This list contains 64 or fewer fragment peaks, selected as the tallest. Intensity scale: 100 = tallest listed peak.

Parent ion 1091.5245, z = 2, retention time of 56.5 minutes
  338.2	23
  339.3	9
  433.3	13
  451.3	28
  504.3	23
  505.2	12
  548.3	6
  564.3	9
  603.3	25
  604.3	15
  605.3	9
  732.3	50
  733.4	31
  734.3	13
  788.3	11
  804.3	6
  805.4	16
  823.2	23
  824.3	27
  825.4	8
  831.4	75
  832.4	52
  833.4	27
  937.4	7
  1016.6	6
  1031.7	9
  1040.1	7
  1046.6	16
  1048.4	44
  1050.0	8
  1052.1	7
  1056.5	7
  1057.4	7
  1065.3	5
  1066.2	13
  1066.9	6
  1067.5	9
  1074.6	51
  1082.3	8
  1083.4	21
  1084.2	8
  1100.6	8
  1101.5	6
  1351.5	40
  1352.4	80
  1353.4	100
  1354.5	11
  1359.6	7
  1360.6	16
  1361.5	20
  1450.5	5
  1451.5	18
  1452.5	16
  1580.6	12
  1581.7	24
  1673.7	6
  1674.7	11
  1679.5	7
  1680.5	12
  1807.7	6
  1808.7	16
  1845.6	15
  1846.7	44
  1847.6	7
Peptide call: [+304.2071]-AGAVEVPGDC[+57.0215]VPSEGDYR (0.90)
Modifications: a TMTpro tag on the N-terminus and carbamidomethylation on C10
Chemical formula: C86[13C]7H145N23[15N]2O33S
Calculated mass: 2181.0333 Da
Mass error: +0.5 ppm
Protein: Obscurin-like protein 1 (OBSL1, O75147)
Residues the ladder does not order: A1-G2, P7-D9, C10-V11, P12-D16, Y17-R18
Ion assignments:
338.2: y2
433.3: b2
504.3: b3
603.3: b4
732.3: b5
733.4: b5 isotope
823.2: y7
831.4: b6
1065.3: y9-NH3
1082.3: y9
1100.6: b9
1101.5: b9 isotope
1351.5: y12
1359.6: b11
1450.5: y13

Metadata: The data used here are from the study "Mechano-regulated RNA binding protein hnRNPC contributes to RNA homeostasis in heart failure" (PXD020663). Organism of origin: Homo sapiens. Cleavage enzyme: trypsin. Data were collected with CID fragmentation on Orbitrap Fusion Lumos. The fragment scans are low resolution (about ±0.5 m/z).